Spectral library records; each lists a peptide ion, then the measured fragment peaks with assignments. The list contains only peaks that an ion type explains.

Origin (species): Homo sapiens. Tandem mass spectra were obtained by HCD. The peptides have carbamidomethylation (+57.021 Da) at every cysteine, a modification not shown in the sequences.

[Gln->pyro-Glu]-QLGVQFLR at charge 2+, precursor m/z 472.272
  120.081 1.6 = imm F
  129.102 36.4 = internal GV-28
  157.097 4.3 = internal GV
  158.092 2.6 = y1-17
  175.119 23.7 = y1
  197.128 10.9 = a2
  225.123 10.5 = b2
  228.134 1.8 = internal VQ
  248.139 2.0 = internal QF-28
  254.149 2.8 = a3
  271.176 4.2 = y2-17
  276.134 2.1 = internal QF
  282.144 1.3 = b3
  285.155 2.2 = internal GVQ
  288.203 14.8 = y2
  353.218 28.4 = a4
  381.213 8.9 = b4
  418.244 2.4 = y3-17
  435.271 46.9 = y3
  509.273 1.9 = b5
  545.319 10.3 = y4-18
  546.304 24.0 = y4-17
  563.330 100.0 = y4
  656.335 2.6 = b6
  662.400 3.6 = y5
  719.420 16.0 = y6
Assignment confidence: high, 99%